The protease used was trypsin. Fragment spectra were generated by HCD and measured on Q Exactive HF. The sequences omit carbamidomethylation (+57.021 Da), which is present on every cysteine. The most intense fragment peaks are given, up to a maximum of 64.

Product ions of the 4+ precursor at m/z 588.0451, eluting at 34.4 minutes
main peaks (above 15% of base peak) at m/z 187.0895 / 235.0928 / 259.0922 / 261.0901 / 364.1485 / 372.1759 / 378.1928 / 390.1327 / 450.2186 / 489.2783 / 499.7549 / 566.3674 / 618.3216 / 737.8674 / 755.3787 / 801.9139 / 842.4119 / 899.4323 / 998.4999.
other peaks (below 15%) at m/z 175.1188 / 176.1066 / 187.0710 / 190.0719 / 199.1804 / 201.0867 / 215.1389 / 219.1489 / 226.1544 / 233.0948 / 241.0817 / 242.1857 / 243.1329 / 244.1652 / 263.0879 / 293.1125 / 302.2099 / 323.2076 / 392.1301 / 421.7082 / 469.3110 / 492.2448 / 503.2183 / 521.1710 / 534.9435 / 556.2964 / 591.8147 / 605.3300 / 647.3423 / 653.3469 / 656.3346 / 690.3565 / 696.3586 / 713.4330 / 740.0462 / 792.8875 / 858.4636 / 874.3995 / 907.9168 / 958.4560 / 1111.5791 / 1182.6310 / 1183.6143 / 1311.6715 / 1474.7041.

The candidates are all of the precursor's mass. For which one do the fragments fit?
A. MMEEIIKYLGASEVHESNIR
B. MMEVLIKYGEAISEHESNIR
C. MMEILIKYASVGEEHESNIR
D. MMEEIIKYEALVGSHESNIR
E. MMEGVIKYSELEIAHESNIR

D, peptide MMEEIIKYEALVGSHESNIR. Ion types: b and y; matched: 19 for A, 10 for B, 10 for C, 28 for D and 10 for E.

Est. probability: 99%
Identified fragments:
m/z 175.1188: y1+
m/z 489.2783: y4+
m/z 618.3216: y5+
m/z 755.3787: y6+
m/z 378.1928: y6++
m/z 842.4119: y7+
m/z 421.7082: y7++
m/z 899.4323: y8+
m/z 450.2186: y8++
m/z 998.4999: y9+
m/z 499.7549: y9++
m/z 1111.5791: y10+
m/z 556.2964: y10++
m/z 1182.6310: y11+
m/z 591.8147: y11++
m/z 1311.6715: y12+
m/z 656.3346: y12++
m/z 737.8674: y13++
m/z 492.2448: y13+++
m/z 801.9139: y14++
m/z 534.9435: y14+++
m/z 858.4636: y15++
m/z 653.3469: y17+++
m/z 696.3586: y18+++
m/z 740.0462: y19+++
m/z 263.0879: b2+
m/z 392.1301: b3+
m/z 521.1710: b4+
m/z 235.0928: a2+
m/z 201.0867: internal-EA
m/z 215.1389: internal-EI-CO
m/z 233.0948: internal-ME-CO
m/z 241.0817: internal-EE-H2O
m/z 242.1857: internal-IK
m/z 243.1329: internal-EI
m/z 259.0922: internal-EE
m/z 261.0901: internal-ME
m/z 293.1125: internal-YE
m/z 364.1485: internal-YEA
m/z 372.1759: internal-EEI
m/z 390.1327: internal-MEE
m/z 503.2183: internal-MEEI